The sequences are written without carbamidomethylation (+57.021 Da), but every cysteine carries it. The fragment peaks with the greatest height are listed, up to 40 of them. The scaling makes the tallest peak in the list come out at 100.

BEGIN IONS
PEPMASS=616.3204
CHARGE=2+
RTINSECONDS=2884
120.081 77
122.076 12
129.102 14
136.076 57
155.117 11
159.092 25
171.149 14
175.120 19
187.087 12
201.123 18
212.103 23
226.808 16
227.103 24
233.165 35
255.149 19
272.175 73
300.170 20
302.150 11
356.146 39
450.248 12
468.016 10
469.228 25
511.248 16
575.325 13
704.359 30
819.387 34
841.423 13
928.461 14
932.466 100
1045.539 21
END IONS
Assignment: WIIDELTGER (prob. 99%)
Elemental formula: C55H86N14O18 | Theoretical neutral mass: 1230.6245 Da | Intensity explained: 43% | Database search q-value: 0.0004 | Protein: Ricin B, lectin domain, Glycoside hydrolase (OLEA9_A045897, A0A8S0R3V0) | Taxon: Olea europaea | Residues the ladder does not order: L6-G8
Peak assignments:
ion	m/z
imm. W	159.092
y1	175.120
a2	272.175
b2	300.170
y5	575.325
y6	704.359
y7	819.387
b8	928.461
y8	932.466
y9	1045.539

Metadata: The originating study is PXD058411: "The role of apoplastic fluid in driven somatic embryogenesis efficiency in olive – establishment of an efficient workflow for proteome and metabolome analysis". Derived from Olea europaea subsp. europaea. The study develops a workflow to analyse proteins and metabolites secreted by olive embryogenic cultures into their liquid conditioned medium, to explore factors affecting somatic embryogenesis competence. Secreted proteins were concentrated by lyophilization, precipitated, and identified by LC-MS/MS, while metabolites were profiled by NMR against fresh control medium. Conditions of this sample: strain: cultivar Galega vulgar, embryogenic line; material: conditioned culture medium (secretome). Digested with trypsin. Instrument = Orbitrap Exploris 240.